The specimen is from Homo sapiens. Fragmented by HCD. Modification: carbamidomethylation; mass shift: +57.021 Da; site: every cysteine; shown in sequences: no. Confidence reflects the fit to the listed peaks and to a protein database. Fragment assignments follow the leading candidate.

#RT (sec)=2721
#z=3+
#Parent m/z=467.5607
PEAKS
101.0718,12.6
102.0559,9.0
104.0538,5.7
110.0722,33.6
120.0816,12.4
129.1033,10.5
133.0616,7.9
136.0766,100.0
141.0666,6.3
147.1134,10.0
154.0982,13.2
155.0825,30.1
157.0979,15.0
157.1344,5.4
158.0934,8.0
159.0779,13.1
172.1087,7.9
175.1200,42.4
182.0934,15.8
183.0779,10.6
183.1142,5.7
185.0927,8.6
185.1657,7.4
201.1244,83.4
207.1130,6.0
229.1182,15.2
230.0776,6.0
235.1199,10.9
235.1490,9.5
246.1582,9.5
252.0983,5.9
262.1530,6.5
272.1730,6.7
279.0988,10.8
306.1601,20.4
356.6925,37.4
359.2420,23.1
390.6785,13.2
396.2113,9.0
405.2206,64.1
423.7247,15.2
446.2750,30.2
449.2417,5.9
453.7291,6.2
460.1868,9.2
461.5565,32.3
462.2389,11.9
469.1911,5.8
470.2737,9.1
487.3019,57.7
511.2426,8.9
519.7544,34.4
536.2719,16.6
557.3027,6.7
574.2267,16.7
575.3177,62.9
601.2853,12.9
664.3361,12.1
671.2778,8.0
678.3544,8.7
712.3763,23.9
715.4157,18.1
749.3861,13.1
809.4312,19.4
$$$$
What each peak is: 175.1200 y1 +R, 262.1530 y2 +S, 446.2750 y4 +AL, 575.3177 y5 +E, 712.3763 y6 +H, 356.6925 y6²⁺, 809.4312 y7 +P, 405.2206 y7²⁺, 462.2389 y8²⁺ +N, 519.7544 y9²⁺ +D, 601.2853 y10²⁺ +Y, 158.0934 y1-NH3, 557.3027 y5-H2O, 396.2113 y7-H2O²⁺, 453.7291 y8-NH3²⁺, 511.2426 y9-NH3²⁺, 182.0934 b2-H2O, 183.0779 b2-NH3, 460.1868 b4-H2O, 574.2267 b5-H2O, 671.2778 b6-H2O, 469.1911 b8-H2O²⁺, 101.0718 a1, 172.1087 a2, 461.5565 precursor-H2O³⁺, 183.1142 int(LS-H2O), 201.1244 int(LS), 230.0776 int(DN), 235.1199 int(PH), 279.0988 int(YD), 102.0559 E immonium, 110.0722 H immonium, 136.0766 Y immonium
Ranked matches:
* QAYDNPHEALSR, 99%
Modifications: none
Chemical formula: C59H89N19O21
Calculated monoisotopic mass: 1399.6480 Da
Cleavages seen: 9 of 11
Precursor neutral mass: 1399.660 Da
Residues whose order the peaks leave open: Q1-A2, A9-L10